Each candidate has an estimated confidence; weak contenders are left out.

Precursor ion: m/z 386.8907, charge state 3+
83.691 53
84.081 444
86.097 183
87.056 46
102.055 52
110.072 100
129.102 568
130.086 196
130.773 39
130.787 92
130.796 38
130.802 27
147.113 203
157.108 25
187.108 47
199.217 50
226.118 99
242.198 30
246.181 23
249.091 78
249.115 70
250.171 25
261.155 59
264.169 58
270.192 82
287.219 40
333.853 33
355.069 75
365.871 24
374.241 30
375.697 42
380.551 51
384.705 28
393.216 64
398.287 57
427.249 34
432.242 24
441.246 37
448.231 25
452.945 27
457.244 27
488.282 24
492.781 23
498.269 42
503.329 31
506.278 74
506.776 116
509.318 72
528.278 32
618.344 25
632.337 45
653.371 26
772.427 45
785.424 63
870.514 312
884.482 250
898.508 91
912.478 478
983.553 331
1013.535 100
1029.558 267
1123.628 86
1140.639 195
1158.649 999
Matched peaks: 129.102 [y1-H2O], 84.081 [imm K-NH3], 870.514 [a8], 147.113 [y1], 130.086 [y1-NH3], 86.097 [imm L/I], 506.776 [b9(2+)], 898.508 [b8], 270.192 [b2], 509.318 [b4-H2O], 393.216 [b7(2+)], 785.424 [b7], 261.155 [y2], 264.169 [b4(2+)], 398.287 [b3], 102.055 [imm E], 87.056 [imm N], 632.337 [y6], 498.269 [b9-NH3(2+)], 441.246 [b8-NH3(2+)], 242.198 [a2], 374.241 [y3], 384.705 [b7-NH3(2+)], 653.371 [b6-H2O], 488.282 [y4], 492.781 [y9-H2O(2+)]
Interpretation: RLKEGSNINK [confident]
Molecular formula: C48H87N17O16; Monoisotopic mass: 1157.6517 Da; Matched intensity: 42%; Bonds covered: 7 of 9; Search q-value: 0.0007; Measured neutral mass: 1157.650 Da; Order not shown by the fragments: R1-L2, G5-S6

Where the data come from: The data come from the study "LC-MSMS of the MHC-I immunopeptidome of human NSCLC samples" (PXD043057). Taxonomy: Homo sapiens. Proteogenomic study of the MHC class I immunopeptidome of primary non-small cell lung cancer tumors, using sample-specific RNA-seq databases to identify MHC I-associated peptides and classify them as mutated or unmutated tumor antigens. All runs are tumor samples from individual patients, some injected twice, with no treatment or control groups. Experimental condition: material: lung tumor tissue; clinical group: non-small cell lung carcinoma; extract: MHC class I immunoprecipitation (W6/32), eluted peptides. No enzymatic digestion preceded the measurement of these peptides. The spectra were recorded on orbitrap.